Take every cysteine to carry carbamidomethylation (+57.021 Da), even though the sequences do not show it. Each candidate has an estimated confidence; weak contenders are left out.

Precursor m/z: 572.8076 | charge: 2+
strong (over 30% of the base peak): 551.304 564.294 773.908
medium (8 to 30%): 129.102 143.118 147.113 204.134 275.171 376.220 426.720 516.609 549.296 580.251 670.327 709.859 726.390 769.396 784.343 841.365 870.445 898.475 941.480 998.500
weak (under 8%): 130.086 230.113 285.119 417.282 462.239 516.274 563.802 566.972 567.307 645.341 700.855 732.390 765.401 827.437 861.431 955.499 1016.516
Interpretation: (carb)-RAQEAAVTAGK [55%]
Observed mass: 1143.601 Da
Annotated peaks:
129.102: y1-18
130.086: y1-17
147.113: y1
204.134: y2
230.113: int(TAG)
275.171: y3
376.220: y4
426.720: b8-18(2+)
462.239: b9-18(2+)
563.802: prec-18(2+)
564.294: prec-17(2+)
670.327: b6
769.396: b7
870.445: b8
941.480: b9
998.500: b10

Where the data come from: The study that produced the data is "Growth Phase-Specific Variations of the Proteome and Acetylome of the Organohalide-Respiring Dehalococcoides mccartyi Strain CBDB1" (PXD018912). Taxonomy: Dehalococcoides mccartyi CBDB1. Sample details: strain: CBDB1; material: cells; medium: carbonate-buffered synthetic medium with acetate, hydrogen and 1,2,3-trichlorobenzene. Cleavage enzyme: trypsin.